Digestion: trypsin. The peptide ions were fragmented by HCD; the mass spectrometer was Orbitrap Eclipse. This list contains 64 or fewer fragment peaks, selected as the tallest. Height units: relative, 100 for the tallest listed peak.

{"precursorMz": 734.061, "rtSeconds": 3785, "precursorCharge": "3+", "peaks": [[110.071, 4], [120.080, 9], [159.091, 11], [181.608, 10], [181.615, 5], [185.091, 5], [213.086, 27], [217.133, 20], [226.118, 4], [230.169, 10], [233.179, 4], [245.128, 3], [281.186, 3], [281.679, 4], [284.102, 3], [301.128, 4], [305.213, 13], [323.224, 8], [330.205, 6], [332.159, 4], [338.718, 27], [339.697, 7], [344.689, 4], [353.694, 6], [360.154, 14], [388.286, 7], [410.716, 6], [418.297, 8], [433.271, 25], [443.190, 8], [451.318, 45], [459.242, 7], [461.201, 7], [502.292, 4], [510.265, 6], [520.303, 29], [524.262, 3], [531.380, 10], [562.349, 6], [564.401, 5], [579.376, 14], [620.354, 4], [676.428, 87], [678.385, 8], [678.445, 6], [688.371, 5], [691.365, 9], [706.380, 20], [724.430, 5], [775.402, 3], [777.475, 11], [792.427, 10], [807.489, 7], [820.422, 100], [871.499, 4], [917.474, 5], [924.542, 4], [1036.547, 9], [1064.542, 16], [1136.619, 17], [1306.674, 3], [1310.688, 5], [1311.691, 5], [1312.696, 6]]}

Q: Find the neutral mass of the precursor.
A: First m/z − 1.00728, then × 3: 2199.161 Da.

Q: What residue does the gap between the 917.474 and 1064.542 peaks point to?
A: Gap: 147.068 | Match: phenylalanine (F) | Residue mass: 147.068

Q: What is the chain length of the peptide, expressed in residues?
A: A total of 13 residues.

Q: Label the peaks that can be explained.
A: y1 (451.318); y2 (579.376); y3 (676.428); y3 2+ (338.718); y4 (777.475); y5 (924.542); y7 (1136.619); b1 (433.271); b2 (520.303); b3 (706.380); b4 (820.422); b5 (917.474); b6 (1064.542); y2-NH3 (562.349); y2-NH3 2+ (281.679); y3-NH3 2+ (330.205); b2-H2O (502.292); b3-H2O (688.371); a3 (678.385); a4 (792.427); a6 (1036.547); PD-CO internal (185.091); PD internal (213.086); PF-CO internal (217.133); PQ internal (226.118); PF internal (245.128); WN internal (301.128); FPD internal (360.154); PDFT internal (461.201); F immonium (120.080); W immonium (159.091); whole tag (305.213)

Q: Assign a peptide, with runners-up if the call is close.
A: [TMTpro]-QSWNPFPDFTPQK[TMTpro] [99%]

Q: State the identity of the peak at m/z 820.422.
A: The annotation at m/z 820.422 is b4, which stands for the first 4 residues (QSWN), charge 1+.

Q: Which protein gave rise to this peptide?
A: Zinc fingers and homeoboxes protein 1 (ZHX1, Q9UKY1), residues 559 to 571.

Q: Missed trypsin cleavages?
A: Missed sites: 0.

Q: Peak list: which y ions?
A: y1, y2, y3, y4, y5 and y7.